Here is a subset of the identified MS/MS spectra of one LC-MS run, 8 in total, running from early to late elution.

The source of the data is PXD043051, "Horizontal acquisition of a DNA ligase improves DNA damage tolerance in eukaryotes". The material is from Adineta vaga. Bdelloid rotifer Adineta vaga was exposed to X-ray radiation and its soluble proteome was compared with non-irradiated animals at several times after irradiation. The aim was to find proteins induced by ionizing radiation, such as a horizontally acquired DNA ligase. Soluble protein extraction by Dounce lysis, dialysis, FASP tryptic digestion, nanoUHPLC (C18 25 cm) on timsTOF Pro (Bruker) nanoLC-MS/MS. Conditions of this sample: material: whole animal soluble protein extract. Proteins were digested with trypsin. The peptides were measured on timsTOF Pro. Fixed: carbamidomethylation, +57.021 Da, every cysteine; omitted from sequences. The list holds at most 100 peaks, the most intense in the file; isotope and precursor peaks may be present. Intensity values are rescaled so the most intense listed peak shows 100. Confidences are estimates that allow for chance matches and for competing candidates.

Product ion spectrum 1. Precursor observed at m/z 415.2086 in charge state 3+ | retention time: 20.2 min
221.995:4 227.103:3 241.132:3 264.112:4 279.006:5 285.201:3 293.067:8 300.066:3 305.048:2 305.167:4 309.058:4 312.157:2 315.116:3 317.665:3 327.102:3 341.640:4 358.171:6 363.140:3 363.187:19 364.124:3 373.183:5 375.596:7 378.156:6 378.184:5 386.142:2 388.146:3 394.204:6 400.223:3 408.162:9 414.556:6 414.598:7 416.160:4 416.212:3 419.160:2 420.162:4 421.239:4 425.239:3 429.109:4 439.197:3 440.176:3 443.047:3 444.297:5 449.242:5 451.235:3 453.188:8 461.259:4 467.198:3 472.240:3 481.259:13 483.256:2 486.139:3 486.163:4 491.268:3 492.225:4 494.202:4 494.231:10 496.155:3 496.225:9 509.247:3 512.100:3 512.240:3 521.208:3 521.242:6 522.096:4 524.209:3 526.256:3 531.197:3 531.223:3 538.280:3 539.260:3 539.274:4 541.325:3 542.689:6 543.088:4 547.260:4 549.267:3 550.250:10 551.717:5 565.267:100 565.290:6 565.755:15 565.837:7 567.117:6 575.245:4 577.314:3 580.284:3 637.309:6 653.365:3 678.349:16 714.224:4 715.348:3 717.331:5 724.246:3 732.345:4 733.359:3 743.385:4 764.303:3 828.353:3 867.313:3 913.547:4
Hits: {"GSHNIGIAMDTK": "high"}
Labelled peaks: 264.112 b3-H2O; 363.187 y3; 378.156 b4-H2O; 419.160 internal AMDT; 492.225 b5-NH3; 494.231 y4; 509.247 b5; 547.260 y5-H2O; 565.267 y5; 678.349 y6; 733.359 b8-NH3

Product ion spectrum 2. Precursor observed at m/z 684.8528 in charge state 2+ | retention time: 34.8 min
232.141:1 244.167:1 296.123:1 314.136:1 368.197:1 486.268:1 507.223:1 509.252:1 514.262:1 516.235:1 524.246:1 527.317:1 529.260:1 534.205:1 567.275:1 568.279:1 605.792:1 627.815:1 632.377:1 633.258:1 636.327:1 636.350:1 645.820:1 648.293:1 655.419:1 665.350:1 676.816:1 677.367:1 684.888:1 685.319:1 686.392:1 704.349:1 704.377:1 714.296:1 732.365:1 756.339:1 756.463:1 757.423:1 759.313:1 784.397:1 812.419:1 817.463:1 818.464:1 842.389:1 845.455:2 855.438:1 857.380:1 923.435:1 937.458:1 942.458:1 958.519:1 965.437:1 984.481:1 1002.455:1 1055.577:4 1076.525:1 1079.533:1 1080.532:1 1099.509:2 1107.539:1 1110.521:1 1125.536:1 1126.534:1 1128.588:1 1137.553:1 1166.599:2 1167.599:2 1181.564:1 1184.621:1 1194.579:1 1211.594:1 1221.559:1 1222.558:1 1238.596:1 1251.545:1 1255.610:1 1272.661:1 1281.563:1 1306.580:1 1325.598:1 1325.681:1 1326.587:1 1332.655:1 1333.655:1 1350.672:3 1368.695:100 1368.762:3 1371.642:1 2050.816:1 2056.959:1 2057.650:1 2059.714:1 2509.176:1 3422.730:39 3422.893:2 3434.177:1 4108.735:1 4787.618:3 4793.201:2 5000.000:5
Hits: {"LRDEAFIYEGR": "fairly high"}
Labelled peaks: 232.141 y2; 368.197 b3-NH3; 486.268 a4; 507.223 y4-NH3; 514.262 b4; 524.246 y4; 704.377 a6; 732.365 b6; 784.397 y6; 817.463 a7; 818.464 a7 M+1; 845.455 b7; 855.438 y7; 984.481 y8; 1099.509 y9; 1137.553 b9; 1194.579 b10; 1255.610 y10; 1368.695 prec

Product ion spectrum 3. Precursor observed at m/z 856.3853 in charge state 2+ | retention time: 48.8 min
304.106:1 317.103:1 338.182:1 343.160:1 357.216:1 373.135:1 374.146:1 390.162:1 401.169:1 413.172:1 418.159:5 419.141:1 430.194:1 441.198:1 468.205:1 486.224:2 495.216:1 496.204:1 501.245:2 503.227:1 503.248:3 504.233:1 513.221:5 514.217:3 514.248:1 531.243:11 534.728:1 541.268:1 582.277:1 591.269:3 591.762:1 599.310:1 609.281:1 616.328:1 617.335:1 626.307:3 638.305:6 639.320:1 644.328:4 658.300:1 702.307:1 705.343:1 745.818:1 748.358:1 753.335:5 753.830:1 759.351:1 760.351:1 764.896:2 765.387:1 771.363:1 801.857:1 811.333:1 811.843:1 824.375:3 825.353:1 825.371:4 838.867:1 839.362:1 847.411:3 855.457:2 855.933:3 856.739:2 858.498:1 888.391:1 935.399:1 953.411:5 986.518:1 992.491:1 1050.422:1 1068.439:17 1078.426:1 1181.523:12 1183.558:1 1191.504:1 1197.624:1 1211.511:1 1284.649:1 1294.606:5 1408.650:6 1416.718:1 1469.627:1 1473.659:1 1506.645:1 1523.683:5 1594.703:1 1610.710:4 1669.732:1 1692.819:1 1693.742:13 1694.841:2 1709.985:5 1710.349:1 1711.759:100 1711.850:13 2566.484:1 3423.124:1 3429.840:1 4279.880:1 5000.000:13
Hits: {"TSDNLIDEADYHYR": "fairly high"}
Labelled peaks: 338.182 y2; 343.160 internal DNL; 390.162 a4; 418.159 b4; 430.194 internal SDNL; 468.205 y7-H2O++; 503.248 a5; 514.217 b5-NH3; 531.243 b5; 534.728 y8++; 591.269 y9++; 616.328 a6; 626.307 b6-H2O; 638.305 y4; 644.328 b6; 753.335 y5; 759.351 b7; 824.375 y6; 888.391 b8; 935.399 y7-H2O; 953.411 y7; 1050.422 y8-H2O; 1068.439 y8; 1181.523 y9; 1294.606 y10; 1408.650 y11; 1506.645 y12-NH3; 1523.683 y12; 1610.710 y13; 1711.759 prec

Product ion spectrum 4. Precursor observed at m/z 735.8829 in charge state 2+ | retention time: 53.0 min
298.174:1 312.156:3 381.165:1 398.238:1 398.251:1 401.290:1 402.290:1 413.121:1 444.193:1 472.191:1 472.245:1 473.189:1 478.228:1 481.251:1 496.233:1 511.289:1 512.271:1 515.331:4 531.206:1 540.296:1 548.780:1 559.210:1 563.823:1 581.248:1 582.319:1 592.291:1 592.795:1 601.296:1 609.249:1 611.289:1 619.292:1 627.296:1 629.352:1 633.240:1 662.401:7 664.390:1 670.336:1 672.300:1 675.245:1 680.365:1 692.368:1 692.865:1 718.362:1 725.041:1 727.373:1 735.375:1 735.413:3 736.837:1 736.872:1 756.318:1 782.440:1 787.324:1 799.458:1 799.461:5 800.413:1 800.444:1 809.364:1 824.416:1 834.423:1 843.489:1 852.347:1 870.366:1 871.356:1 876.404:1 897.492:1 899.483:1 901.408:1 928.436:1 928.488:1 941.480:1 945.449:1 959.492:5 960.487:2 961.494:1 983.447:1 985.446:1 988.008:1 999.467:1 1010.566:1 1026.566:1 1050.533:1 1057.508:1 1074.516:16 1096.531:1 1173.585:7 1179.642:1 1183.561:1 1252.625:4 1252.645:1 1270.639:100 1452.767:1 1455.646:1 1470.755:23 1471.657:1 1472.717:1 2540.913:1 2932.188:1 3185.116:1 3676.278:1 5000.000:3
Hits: {"SLPVDCHFNIIR": "high"}
Labelled peaks: 298.174 b3; 312.156 internal PVD; 401.290 y3; 413.121 internal DCH; 472.191 internal PVDC; 512.271 b5; 515.331 y4; 559.210 internal CHFN; 609.249 internal PVDCH; 662.401 y5; 672.300 b6; 692.368 y11++; 692.865 y11++ M+1; 727.373 prec-NH3++; 756.318 internal PVDCHF; 782.440 y6-NH3; 799.461 y6; 809.364 b7; 959.492 y7; 960.487 y7 M+1; 961.494 y7 M+2; 1074.516 y8; 1173.585 y9; 1183.561 b10; 1252.625 y10-H2O; 1270.639 y10; 1470.755 prec

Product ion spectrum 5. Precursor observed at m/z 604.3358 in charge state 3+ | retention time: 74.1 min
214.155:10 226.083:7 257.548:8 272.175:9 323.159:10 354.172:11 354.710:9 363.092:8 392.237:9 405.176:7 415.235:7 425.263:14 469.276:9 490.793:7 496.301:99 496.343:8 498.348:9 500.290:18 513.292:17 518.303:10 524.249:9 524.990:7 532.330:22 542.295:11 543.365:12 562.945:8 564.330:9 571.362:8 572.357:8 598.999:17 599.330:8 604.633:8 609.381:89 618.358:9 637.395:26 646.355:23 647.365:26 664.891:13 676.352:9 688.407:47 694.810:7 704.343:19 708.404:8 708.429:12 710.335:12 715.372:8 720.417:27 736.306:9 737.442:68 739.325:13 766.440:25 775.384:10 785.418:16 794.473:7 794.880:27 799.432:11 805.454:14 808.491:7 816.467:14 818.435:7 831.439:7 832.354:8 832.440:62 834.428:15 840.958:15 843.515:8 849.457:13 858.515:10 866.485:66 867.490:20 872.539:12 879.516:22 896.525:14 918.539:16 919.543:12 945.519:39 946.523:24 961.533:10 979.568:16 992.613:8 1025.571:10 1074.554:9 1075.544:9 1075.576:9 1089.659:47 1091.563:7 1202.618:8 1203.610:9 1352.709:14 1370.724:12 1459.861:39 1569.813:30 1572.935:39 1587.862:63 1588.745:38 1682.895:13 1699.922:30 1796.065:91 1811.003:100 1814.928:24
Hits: {"KLFEQWLEQIALHR": "high"}
Labelled peaks: 405.176 internal FEQ; 425.263 y3; 496.301 y4; 500.290 b4-H2O; 518.303 b4; 609.381 y5; 618.358 a5; 646.355 b5; 647.365 y10++; 720.417 y6-NH3; 737.442 y6; 785.418 y12++; 832.440 b6; 849.457 y7-NH3; 866.485 y7; 867.490 y7 M+1; 945.519 b7; 946.523 b7 M+1; 979.568 y8; 1074.554 b8; 1202.618 b9; 1569.813 y12; 1682.895 y13; 1811.003 prec

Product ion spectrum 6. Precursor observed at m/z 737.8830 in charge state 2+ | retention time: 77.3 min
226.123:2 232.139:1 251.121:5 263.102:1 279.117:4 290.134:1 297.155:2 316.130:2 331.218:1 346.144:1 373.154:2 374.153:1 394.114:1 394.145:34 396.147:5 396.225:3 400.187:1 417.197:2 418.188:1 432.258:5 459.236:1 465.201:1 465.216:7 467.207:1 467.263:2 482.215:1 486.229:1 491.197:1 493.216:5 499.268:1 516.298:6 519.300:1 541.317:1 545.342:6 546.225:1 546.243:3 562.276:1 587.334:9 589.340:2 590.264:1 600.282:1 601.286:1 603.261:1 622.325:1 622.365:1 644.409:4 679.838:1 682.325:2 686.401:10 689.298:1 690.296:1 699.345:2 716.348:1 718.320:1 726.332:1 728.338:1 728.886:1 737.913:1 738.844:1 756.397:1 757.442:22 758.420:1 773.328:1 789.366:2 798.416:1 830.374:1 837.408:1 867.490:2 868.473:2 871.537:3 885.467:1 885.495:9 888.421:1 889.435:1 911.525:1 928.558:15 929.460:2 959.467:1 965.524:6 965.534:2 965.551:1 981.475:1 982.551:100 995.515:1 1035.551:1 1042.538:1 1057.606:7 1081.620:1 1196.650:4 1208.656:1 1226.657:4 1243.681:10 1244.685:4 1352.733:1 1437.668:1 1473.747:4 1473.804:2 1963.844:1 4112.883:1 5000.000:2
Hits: {"MFDVPQAVAPLMR": "high"}
Labelled peaks: 251.121 a2; 263.102 internal FD; 279.117 b2; 297.155 internal PQA; 394.145 b3; 396.225 internal VPQA; 465.216 a4; 467.263 internal PQAVA; 493.216 b4; 499.268 y4-NH3; 516.298 y4; 541.317 y10++; 587.334 y5; 590.264 b5; 686.401 y6; 718.320 b6; 728.886 prec-H2O++; 757.442 y7; 789.366 b7; 868.473 y8-NH3; 885.495 y8; 888.421 b8; 959.467 b9; 965.524 y9-NH3; 982.551 y9; 1081.620 y10; 1196.650 y11

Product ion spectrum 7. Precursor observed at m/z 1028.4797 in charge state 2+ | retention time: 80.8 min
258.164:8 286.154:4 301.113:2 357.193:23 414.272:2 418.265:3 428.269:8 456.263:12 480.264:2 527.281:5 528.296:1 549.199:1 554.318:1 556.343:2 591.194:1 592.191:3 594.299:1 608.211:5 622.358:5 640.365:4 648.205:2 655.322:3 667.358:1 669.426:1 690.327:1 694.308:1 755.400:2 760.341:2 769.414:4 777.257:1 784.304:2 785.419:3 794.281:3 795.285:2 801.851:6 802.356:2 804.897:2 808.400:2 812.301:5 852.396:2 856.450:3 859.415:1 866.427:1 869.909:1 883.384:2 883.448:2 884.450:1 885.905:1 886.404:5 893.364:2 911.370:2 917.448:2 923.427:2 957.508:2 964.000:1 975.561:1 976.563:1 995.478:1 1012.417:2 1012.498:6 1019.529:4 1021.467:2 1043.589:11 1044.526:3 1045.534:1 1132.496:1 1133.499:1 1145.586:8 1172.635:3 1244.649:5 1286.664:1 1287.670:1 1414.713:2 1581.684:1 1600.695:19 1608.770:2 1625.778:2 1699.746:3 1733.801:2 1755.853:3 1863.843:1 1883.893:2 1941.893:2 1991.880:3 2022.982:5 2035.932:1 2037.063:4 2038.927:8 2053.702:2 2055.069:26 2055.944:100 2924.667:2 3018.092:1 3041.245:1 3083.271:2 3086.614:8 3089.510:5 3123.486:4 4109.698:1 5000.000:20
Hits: {"NGEFCGFVTSTAYGFTLGK": "fairly high"}
Labelled peaks: 301.113 b3; 418.265 y4; 591.194 b5-NH3; 608.211 b5; 622.358 y6; 648.205 b6-NH3; 784.304 a7; 785.419 y7; 794.281 b7-H2O; 795.285 b7-H2O M+1; 804.897 y15++; 812.301 b7; 856.450 y8; 869.909 y16-NH3++; 893.364 b8-H2O; 911.370 b8; 957.508 y9; 1012.417 b9; 1044.526 y10; 1045.534 y10 M+1; 1145.586 y11; 1244.649 y12; 1608.770 y15; 1755.853 y16; 1941.893 y18; 2055.944 prec
Probable co-eluting peptide: GAALDVLENEPYNLAAGPLK/2 at m/z 1028.05, with 414.272 y4; 527.281 b6; 556.343 y6; 640.365 b7; 669.426 y7; 883.448 b9; 1012.498 b10; 1043.589 y10; 1172.635 y11; 1286.664 y12

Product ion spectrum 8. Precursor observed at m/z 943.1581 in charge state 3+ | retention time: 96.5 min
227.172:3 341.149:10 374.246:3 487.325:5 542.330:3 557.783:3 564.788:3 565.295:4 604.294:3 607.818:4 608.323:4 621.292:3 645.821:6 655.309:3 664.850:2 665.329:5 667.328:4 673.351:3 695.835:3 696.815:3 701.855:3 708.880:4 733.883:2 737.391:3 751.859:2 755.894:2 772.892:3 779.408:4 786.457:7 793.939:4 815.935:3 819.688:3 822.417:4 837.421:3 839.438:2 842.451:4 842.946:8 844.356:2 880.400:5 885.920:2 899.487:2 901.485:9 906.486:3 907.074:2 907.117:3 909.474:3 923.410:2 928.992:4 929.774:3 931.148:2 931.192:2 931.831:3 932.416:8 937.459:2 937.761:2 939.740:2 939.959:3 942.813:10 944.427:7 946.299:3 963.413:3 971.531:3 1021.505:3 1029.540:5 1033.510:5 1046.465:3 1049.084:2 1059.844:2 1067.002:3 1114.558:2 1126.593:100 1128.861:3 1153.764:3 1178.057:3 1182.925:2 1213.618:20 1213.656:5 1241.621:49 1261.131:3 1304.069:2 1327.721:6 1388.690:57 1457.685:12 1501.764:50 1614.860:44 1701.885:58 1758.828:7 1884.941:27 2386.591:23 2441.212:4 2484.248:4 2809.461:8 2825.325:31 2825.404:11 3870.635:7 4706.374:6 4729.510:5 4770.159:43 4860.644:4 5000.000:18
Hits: {"SFSDSHSLAPIVFILSPGADPMAQLVK": "fairly high"}
Labelled peaks: 341.149 internal PGAD; 374.246 internal FIL; 487.325 y4; 786.457 y7; 793.939 y15++; 842.451 b16-H2O++; 901.485 y8; 932.416 b9; 1021.505 b20++; 1029.540 y10; 1126.593 y11; 1213.618 y12; 1241.621 b12; 1388.690 b13; 1501.764 b14; 1614.860 b15; 1701.885 b16